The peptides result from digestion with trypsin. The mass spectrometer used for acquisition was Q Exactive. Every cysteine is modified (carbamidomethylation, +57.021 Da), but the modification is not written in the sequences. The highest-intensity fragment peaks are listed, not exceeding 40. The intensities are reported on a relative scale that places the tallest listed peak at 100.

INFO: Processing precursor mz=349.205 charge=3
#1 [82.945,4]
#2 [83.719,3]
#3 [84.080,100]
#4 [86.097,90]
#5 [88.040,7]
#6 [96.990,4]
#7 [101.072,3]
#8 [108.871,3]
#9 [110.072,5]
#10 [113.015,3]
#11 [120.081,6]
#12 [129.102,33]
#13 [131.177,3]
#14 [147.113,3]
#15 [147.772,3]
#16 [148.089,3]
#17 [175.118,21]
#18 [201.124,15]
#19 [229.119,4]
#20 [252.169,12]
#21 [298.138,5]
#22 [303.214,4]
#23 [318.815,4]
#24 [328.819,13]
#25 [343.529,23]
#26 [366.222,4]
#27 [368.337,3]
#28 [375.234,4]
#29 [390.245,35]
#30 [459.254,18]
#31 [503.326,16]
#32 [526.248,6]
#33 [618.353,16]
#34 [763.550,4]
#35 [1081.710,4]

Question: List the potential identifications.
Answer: KADIDLSKR
Assignment confidence: 0.99

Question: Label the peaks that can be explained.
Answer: 84.08 [immonium K-NH3] | 86.10 [immonium L/I] | 88.04 [immonium D] | 175.12 [y1] | 201.12 [int(LS)] | 229.12 [int(DI)] | 252.17 [y4^2] | 298.14 [b3-NH3] | 303.21 [y2] | 343.53 [parent-NH3^3] | 366.22 [y6^2] | 390.25 [y3] | 459.25 [y8^2] | 503.33 [y4] | 526.25 [b5-NH3] | 618.35 [y5]